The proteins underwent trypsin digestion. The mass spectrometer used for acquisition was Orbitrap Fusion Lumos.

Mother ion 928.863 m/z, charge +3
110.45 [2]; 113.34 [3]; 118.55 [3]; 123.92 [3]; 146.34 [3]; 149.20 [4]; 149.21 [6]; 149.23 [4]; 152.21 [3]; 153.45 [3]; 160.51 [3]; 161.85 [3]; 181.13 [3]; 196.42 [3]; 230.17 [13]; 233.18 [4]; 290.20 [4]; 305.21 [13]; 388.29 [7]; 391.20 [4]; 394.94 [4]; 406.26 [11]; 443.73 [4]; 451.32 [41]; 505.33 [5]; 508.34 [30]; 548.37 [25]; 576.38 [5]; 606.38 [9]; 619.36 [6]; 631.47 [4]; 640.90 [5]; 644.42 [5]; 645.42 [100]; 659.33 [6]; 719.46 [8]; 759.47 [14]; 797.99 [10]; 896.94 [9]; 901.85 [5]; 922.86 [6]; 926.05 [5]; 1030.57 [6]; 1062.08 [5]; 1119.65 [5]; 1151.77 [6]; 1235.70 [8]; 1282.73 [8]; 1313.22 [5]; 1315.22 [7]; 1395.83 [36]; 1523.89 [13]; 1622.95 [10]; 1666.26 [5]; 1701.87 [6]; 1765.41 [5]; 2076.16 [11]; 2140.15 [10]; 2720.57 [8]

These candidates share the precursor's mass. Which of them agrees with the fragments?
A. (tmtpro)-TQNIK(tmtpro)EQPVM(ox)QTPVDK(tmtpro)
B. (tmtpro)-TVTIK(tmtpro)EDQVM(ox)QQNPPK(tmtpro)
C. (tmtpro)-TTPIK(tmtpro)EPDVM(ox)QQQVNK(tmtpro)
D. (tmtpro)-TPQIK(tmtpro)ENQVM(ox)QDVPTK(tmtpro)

The peptide is (tmtpro)-TVTIK(tmtpro)EDQVM(ox)QQNPPK(tmtpro) (B). Totals of matched b and y ions: 2 for A, 14 for B, 2 for C and 2 for D.

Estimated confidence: 0.99
Peaks accounted for:
305.21 → tag ion
406.26 → b1+
451.32 → y1+
505.33 → b2+
548.37 → y2+
576.38 → b5++
606.38 → b3+
640.90 → b6++
645.42 → y3+
719.46 → b4+
759.47 → y4+
922.86 → p-H2O+++
1062.08 → b13-NH3++
1395.83 → b7+
1523.89 → b8+
1622.95 → b9+
2076.16 → b13-CH4SO+
2140.15 → b13+